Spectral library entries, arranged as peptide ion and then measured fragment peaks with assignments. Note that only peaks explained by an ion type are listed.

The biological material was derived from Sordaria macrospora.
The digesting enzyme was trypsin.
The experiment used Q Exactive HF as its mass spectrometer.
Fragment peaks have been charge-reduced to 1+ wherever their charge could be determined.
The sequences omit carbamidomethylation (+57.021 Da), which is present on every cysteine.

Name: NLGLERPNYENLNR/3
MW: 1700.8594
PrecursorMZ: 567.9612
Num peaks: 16
136.076 6 immonium Y
175.119 3 y1
200.140 18 a2
211.108 1 b2-NH3
228.134 5 b2
285.156 1 b3
456.257 2 GLER internal
516.290 3 y4
644.309 1 y10-NH3²⁺
729.363 3 y12-NH3²⁺
1019.496 6 y8
1175.588 4 y9
1304.632 9 y10
1417.720 8 y11
1474.739 100 y12
1587.827 4 y13
Est. probability: 0.99